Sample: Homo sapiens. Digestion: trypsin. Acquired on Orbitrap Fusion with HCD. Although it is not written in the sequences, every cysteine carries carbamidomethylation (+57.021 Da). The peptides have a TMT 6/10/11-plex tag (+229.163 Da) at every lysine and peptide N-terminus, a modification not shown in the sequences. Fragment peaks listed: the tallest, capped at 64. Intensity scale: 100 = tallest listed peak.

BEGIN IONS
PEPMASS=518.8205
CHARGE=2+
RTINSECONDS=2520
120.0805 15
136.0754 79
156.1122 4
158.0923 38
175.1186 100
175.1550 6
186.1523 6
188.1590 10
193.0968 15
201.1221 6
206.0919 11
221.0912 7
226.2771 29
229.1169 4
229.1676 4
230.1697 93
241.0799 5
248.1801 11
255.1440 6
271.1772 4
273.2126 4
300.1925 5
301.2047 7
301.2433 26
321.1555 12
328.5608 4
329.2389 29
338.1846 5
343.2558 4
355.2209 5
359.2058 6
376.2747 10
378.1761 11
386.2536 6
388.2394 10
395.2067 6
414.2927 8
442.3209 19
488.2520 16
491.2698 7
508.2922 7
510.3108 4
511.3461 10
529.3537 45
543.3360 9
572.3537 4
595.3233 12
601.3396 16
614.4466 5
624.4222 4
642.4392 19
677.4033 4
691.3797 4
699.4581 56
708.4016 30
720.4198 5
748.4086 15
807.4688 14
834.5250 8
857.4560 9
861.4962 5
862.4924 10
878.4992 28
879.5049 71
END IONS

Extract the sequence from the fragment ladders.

Precursor m/z 518.8205 at 2+ works out to 1035.626 Da neutral mass.

y series, read from the C-terminus, starting from water plus a proton (19.018):
y1 175.1186: +156.1008 = R
y2 338.1846: +163.0660 = Y
y3 395.2067: +57.0221 = G
y4 508.2922: +113.0855 = L/I
y5 595.3233: +87.0311 = S
y6 708.4016: +113.0783 = L/I
Difference between MH+ and the last y ion: 328.23 = V with the terminal +229.16

b series, N-terminal residue first, counted from a proton (1.007):
b1 329.2389: +328.2316 = V with the terminal +229.16
b2 442.3209: +113.0820 = L/I
b3 529.3537: +87.0328 = S
b4 642.4392: +113.0855 = L/I
b5 699.4581: +57.0189 = G
Whole peptide (MH+, less water) minus the last b ion: 319.17 = a gap that could be R + Y

VLSLGYR is the matched peptide, and its calculated mass is 1035.628 Da. Note that the steps do not separate L from I.

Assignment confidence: high, 99%
Identified fragments: 175.1186 y1; 338.1846 y2; 395.2067 y3; 508.2922 y4; 595.3233 y5; 708.4016 y6; 329.2389 b1; 442.3209 b2; 529.3537 b3; 642.4392 b4; 699.4581 b5; 158.0923 y1-NH3; 321.1555 y2-NH3; 378.1761 y3-NH3; 491.2698 y4-NH3; 691.3797 y6-NH3; 511.3461 b3-H2O; 624.4222 b4-H2O; 301.2433 a1; 614.4466 a4; 510.3108 prec-NH3²⁺; 193.0968 int GY-CO; 201.1221 int LS; 221.0912 int GY; 136.0754 imm Y; 230.1697 intact tag